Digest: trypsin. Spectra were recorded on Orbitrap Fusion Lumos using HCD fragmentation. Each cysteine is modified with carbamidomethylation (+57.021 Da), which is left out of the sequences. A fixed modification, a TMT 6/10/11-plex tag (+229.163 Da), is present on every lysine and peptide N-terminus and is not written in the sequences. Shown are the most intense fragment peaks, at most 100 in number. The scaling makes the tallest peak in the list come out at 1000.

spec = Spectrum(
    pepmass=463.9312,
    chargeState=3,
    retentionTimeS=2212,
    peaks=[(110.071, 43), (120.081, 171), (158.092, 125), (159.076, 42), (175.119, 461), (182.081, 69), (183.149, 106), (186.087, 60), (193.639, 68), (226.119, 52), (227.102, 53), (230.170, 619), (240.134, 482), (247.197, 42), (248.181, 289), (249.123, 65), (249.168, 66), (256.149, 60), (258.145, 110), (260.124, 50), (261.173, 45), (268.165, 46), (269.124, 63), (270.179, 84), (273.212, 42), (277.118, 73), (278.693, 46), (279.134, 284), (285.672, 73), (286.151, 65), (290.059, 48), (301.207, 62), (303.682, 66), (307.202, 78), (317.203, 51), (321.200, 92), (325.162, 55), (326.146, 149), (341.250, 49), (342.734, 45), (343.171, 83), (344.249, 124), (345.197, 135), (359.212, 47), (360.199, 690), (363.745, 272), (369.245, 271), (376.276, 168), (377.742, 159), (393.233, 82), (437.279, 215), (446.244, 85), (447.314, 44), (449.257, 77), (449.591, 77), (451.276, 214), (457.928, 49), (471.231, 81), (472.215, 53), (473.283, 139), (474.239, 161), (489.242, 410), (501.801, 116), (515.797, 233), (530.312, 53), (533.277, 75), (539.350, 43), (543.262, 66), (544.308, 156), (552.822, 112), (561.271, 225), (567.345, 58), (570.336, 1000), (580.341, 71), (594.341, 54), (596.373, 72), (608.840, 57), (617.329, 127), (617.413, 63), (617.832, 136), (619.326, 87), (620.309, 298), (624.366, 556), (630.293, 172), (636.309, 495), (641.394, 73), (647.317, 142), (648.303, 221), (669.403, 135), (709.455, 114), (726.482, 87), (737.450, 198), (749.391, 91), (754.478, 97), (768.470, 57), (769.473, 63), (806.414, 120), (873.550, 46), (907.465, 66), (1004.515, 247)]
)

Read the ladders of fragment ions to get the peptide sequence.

For precursor m/z 463.9312 and charge 3+: neutral mass 1388.772 Da.

y series, C-terminal residue first, counted from water plus a proton (19.018):
y1 175.119: +156.101 = R
y3 360.199: +185.080 = a gap consistent with A + N, or G + Q
y4 489.242: +129.043 = E
y5 636.309: +147.067 = F
y6 749.391: +113.082 = L/I
y7 806.414: +57.023 = G
y8 907.465: +101.051 = T
y9 1004.515: +97.050 = P
Mass difference, last y ion to MH+: 385.26 = R with the terminal +229.16

The b series is read from the N-terminus and starts from a proton (1.007):
b? 641.394: +640.387 = an open gap
b? 754.478: +113.084 = L/I

So far the sequence reads RPTGLFE(185.080 Da)R, with masses in place of the unread parts. Each L may be isoleucine.

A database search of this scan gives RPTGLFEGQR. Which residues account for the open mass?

185.080 = GQ (calculated 185.080)
The peptide's calculated mass is 1388.773 Da.

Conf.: 99%
Peak annotations:
  120.081 immonium F
  158.092 y1-NH3
  175.119 y1
  193.639 b1++
  230.170 intact tag
  286.151 y2-NH3
  321.200 b4++
  343.171 y3-NH3
  360.199 y3
  377.742 b5++
  451.276 b6++
  457.928 precursor-H2O+++
  471.231 y4-H2O
  472.215 y4-NH3
  489.242 y4
  515.797 b7++
  544.308 b8++
  567.345 b3-NH3
  624.366 b4-NH3
  636.309 y5
  641.394 b4
  726.482 a5
  737.450 b5-NH3
  749.391 y6
  754.478 b5
  806.414 y7
  907.465 y8
  1004.515 y9